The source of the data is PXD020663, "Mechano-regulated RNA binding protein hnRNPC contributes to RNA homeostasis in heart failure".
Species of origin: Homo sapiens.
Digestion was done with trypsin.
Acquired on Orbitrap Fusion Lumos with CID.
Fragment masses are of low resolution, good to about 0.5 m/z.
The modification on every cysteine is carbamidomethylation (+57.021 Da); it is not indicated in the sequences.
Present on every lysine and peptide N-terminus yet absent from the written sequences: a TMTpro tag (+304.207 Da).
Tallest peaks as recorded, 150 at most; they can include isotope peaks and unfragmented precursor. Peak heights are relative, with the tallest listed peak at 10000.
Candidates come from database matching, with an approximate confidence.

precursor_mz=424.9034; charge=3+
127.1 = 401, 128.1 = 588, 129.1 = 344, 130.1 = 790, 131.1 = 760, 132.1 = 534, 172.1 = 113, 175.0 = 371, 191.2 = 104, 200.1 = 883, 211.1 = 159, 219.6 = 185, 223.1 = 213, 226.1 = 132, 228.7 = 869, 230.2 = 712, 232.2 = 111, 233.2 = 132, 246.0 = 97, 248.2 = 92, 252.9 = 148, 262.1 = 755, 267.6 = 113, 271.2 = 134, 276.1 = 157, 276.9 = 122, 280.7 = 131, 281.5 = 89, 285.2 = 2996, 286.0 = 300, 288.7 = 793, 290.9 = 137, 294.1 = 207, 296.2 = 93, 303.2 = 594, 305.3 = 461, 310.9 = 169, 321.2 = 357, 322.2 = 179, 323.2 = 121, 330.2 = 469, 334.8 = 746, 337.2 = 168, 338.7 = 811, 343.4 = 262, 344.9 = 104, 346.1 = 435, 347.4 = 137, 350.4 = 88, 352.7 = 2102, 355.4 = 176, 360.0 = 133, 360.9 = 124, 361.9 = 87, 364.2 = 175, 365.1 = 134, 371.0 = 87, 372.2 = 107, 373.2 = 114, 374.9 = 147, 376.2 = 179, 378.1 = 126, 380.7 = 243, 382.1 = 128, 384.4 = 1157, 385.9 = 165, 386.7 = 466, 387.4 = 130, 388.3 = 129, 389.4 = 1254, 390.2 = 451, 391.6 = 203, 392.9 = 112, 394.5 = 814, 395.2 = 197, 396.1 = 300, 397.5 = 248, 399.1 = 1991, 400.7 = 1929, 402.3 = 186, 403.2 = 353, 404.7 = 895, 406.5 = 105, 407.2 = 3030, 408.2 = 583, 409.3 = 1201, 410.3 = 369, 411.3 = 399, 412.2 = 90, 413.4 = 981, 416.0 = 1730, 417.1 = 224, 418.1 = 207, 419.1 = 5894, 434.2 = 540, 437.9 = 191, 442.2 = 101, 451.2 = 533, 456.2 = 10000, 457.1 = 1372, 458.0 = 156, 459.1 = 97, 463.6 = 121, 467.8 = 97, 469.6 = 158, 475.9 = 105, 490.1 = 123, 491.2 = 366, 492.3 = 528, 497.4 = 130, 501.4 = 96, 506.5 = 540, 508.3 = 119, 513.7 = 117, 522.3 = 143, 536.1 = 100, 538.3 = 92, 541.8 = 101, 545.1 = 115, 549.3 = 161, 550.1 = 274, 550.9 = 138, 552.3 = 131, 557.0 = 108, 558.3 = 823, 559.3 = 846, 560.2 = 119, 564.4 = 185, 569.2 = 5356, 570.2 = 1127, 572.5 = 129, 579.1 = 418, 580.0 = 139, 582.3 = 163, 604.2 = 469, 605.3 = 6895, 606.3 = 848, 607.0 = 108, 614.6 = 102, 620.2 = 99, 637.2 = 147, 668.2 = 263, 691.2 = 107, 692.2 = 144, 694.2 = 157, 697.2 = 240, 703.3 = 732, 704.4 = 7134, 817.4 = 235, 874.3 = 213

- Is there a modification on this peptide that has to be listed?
  None.

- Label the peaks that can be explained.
  456.2: y4, 704.4: b4, 605.3: b3, 419.1: parent-H2O 3+, 569.2: y5, 285.2: y5 2+, 352.7: b4 2+, 399.1: y3, 457.1: y4 isotope, 409.3: b5 2+, 570.2: y5 isotope, 200.1: y3 2+, 228.7: y4 2+, 606.3: b3 isotope, 262.1: y2, 334.8: y6 2+, 434.2: b1, 175.0: y1, 491.2: b2, 668.2: y6, 817.4: b5, 874.3: b6

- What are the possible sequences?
  1. EGNVLGHSR [99%]